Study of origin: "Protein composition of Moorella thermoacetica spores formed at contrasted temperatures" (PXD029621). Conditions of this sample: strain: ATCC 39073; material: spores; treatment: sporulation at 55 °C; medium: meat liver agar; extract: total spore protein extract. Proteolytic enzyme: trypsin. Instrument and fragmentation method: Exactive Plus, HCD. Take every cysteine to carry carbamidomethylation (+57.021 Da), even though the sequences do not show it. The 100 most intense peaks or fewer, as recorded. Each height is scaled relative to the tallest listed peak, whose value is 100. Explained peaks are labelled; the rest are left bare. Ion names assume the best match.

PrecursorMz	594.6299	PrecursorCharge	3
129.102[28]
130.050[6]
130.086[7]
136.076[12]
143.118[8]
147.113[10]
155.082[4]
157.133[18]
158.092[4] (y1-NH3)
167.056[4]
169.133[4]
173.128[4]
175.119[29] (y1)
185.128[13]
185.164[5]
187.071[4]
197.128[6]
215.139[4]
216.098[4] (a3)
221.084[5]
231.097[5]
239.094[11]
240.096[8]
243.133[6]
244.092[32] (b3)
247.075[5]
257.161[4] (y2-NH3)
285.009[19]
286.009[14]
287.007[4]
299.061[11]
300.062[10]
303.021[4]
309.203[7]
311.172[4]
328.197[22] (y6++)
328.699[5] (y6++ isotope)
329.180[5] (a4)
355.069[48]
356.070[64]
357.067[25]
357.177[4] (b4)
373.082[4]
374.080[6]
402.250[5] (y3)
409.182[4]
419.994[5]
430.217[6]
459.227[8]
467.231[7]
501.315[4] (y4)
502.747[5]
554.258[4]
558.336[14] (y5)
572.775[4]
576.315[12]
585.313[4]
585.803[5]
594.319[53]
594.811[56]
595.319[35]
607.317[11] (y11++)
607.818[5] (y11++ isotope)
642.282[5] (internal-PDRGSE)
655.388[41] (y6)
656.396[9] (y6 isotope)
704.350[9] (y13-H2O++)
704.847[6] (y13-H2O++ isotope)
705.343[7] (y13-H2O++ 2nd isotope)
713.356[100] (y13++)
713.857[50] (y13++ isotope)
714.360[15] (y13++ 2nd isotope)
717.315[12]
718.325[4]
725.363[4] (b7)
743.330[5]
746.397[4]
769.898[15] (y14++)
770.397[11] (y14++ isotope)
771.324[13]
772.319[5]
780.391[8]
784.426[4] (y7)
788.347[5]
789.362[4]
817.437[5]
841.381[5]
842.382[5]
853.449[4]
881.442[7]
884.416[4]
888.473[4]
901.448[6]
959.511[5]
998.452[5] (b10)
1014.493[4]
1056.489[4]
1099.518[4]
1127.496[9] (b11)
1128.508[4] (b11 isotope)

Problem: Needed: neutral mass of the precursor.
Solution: 1780.868 Da, the result of (m/z minus 1.00728) times 3.

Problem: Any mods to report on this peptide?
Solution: Negative.

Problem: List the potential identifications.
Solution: GGELPDRGSEEPGVQVR [firm]

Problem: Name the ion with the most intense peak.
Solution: m/z 713.356, ion y13++, the last 13 residues (PDRGSEEPGVQVR), charge 2+.

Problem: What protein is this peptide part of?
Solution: ATP-dependent helicase/nuclease subunit A (addA, Q2RL77), residues 1074 to 1090; the same sequence is also encoded elsewhere (other genes: 2).

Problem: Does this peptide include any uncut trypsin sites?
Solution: 1: after R7.

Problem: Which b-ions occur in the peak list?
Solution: b3, b4, b7, b10 and b11.